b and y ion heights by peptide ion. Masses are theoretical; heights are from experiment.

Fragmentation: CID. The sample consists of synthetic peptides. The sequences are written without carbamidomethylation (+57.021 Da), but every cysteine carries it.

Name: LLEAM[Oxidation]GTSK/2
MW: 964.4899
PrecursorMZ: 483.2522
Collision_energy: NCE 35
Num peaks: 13
227.175 36 b2
234.145 2 y2
356.218 9 b3
370.168 3 y7(2+)
392.214 13 y4
427.255 10 b4
539.249 6 y5
574.291 3 b5
610.286 23 y6
732.360 1 b7
739.329 100 y7
819.392 1 b8
852.413 4 y8

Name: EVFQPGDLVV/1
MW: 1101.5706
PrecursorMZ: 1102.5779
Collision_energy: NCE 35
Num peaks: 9
504.245 2 b4
599.340 63 y6
601.298 1 b5
658.320 2 b6
727.398 10 y7
773.346 4 b7
874.467 9 y8
886.430 32 b8
985.499 100 b9

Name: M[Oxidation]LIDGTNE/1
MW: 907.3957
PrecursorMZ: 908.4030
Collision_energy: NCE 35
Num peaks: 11
261.127 11 b2
262.103 5 y2
363.151 8 y3
374.211 72 b3
420.173 8 y4
489.238 83 b4
535.199 100 y5
546.259 25 b5
647.307 78 b6
648.284 95 y6
761.368 78 y7

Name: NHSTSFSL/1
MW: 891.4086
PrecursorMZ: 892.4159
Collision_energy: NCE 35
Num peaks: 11
252.109 8 b2
339.141 16 b3
366.202 2 y3
440.189 17 b4
453.234 2 y4
527.221 24 b5
554.282 2 y5
641.314 20 y6
674.289 100 b6
761.321 81 b7
778.373 30 y7

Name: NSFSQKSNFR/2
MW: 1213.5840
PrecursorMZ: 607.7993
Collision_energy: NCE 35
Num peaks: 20
175.119 2 y1
202.082 7 b2
322.187 11 y2
326.182 1 y5(2+)
349.151 29 b3
390.212 2 y6(2+)
433.728 20 y7(2+)
436.183 25 b4
507.262 89 y8(2+)
520.743 1 b9(2+)
523.262 100 y4
550.778 67 y9(2+)
564.241 9 b5
651.357 60 y5
692.336 5 b6
779.368 45 b7
866.448 95 y7
893.411 4 b8
1013.516 22 y8
1040.480 4 b9

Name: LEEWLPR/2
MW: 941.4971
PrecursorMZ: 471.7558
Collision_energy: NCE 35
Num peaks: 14
175.119 3 y1
243.134 56 b2
272.172 35 y2
286.171 2 y4(2+)
350.692 4 y5(2+)
372.177 20 b3
385.256 23 y3
415.214 8 y6(2+)
558.256 11 b4
571.335 33 y4
671.340 16 b5
700.378 100 y5
768.393 1 b6
829.420 7 y6

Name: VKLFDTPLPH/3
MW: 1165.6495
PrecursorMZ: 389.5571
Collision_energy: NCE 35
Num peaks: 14
156.077 10 y1
183.610 3 y3(2+)
228.171 6 b2
232.137 84 y4(2+)
253.130 13 y2
282.661 16 y5(2+)
302.179 6 b5(2+)
352.703 84 b6(2+)
366.214 10 y3
463.266 100 y4
470.250 6 y8(2+)
534.298 6 y9(2+)
603.350 6 b5
704.398 19 b6

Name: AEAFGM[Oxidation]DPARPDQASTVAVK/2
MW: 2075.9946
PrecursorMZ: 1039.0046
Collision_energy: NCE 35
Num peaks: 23
317.218 4 y3
604.366 4 y6
670.370 41 y13(2+)
675.404 7 y7
737.325 4 b14(2+)
738.276 37 b7
803.462 30 y8
831.365 7 b16(2+)
880.899 11 b17(2+)
903.446 7 y17(2+)
906.366 11 b9
916.418 22 b18(2+)
938.965 37 y18(2+)
965.952 15 b19(2+)
1003.486 7 y19(2+)
1015.542 19 y10
1062.467 15 b10
1274.547 37 b12
1339.733 100 y13
1402.606 4 b13
1473.643 4 b14
1760.791 7 b17
1831.828 7 b18

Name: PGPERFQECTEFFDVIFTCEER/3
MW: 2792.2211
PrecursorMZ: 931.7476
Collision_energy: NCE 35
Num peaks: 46
304.162 2 y2
381.177 2 b4
433.204 2 y3
471.227 2 b8(2+)
477.721 2 y7(2+)
537.278 4 b5
551.243 4 b9(2+)
584.769 2 y9(2+)
593.235 18 y4
601.767 4 b10(2+)
658.303 4 y10(2+)
666.288 24 b11(2+)
684.346 3 b6
694.282 38 y5
731.837 9 y11(2+)
739.822 34 b12(2+)
796.359 8 y12(2+)
812.405 9 b7
813.356 27 b13(2+)
841.351 81 y6
846.882 6 y13(2+)
870.870 100 b14(2+)
920.404 45 b15(2+)
941.448 8 b8
954.435 57 y7
976.946 63 b16(2+)
991.419 1 y15(2+)
1050.480 25 b17(2+)
1053.503 23 y8
1055.448 5 y16(2+)
1101.004 5 b18(2+)
1101.478 15 b9
1168.530 25 y9
1181.019 3 b19(2+)
1202.526 5 b10
1207.033 1 y18(2+)
1245.541 8 b20(2+)
1271.554 1 y19(2+)
1310.062 4 b21(2+)
1315.599 16 y10
1320.081 1 y20(2+)
1331.568 7 b11
1348.591 2 y21(2+)
1462.667 7 y11
1478.637 3 b12
1591.710 1 y12

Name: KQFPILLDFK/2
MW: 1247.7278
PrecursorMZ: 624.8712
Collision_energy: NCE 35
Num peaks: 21
257.161 3 b2
294.181 52 y2
404.229 10 b3
409.208 11 y3
423.260 6 y7(2+)
478.284 2 b8(2+)
496.794 6 y8(2+)
501.282 1 b4
522.292 9 y4
551.818 31 b9(2+)
560.824 6 y9(2+)
614.366 4 b5
635.376 8 y5
727.450 7 b6
748.460 3 y6
840.534 11 b7
845.513 70 y7
955.561 100 b8
992.582 77 y8
1102.630 14 b9
1120.640 52 y9

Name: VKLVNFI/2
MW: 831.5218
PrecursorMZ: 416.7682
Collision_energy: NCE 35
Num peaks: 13
132.102 19 y1
228.171 44 b2
279.170 43 y2
341.255 11 b3
351.221 23 b6(2+)
367.234 2 y6(2+)
393.213 99 y3
440.323 100 b4
492.282 9 y4
554.366 28 b5
605.366 70 y5
701.434 85 b6
733.461 13 y6

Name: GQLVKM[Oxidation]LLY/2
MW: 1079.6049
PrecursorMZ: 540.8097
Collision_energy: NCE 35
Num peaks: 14
182.081 19 y1
186.087 4 b2
295.165 7 y2
299.171 6 b3
393.731 12 b7(2+)
398.240 7 b4
448.270 2 y7(2+)
450.273 100 b8(2+)
512.299 2 y8(2+)
683.380 9 y5
782.448 9 y6
786.454 20 b7
895.532 8 y7
899.538 45 b8

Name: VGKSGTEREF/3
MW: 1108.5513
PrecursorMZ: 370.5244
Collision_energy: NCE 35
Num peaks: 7
186.616 1 b4(2+)
215.126 1 b5(2+)
341.164 1 y5(2+)
472.743 4 b9(2+)
477.238 6 y8(2+)
505.749 100 y9(2+)
580.273 2 y4